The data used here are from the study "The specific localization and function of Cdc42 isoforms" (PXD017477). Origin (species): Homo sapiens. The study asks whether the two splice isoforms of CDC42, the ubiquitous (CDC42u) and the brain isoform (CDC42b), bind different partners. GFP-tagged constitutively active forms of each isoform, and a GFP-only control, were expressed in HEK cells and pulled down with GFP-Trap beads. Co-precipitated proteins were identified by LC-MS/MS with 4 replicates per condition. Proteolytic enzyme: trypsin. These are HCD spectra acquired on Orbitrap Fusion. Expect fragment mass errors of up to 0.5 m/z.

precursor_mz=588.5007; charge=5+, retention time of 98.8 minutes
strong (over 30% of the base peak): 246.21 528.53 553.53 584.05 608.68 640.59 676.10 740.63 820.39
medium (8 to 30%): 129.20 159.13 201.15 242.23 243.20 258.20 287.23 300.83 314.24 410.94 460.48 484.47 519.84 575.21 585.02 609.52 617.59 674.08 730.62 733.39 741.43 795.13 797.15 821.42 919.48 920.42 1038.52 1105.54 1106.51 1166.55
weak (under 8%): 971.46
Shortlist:
1) KESVAHWEAQIAEIIQWVSDEKDAR, probability 99%
Mods: none
Mass error: +1.7 ppm
Intensity explained: 74%
Bond coverage: 14 of 24
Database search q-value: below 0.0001
Protein: Serine/threonine-protein kinase MRCK beta (CDC42BPB, Q9Y5S2)
Position in protein: 808-832
Observed mass: 2937.467 Da
Residues the ladder does not order: K1-E2, S3-E8, D20-D23, A24-R25
Identified fragments: 159.13 imm(W), 246.21 y2, 258.20 b2, 410.94 y7(2+) or b7-H2O(2+), 460.48 y8(2+), 484.47 b8(2+), 519.84 b9(2+), 553.53 y9(2+), 584.05 b10(2+), 617.59 y10(2+), 640.59 b11(2+), 674.08 y11(2+) or b17(3+), 676.10 b12(2+), 730.62 y12(2+), 733.39 y6, 740.63 b13(2+), 795.13 y13(2+), 797.15 b14(2+), 820.39 y7, 821.42 y7 13C, 919.48 y8, 920.42 y8 13C, 1038.52 b9, 1105.54 y9, 1106.51 y9 13C, 1166.55 b10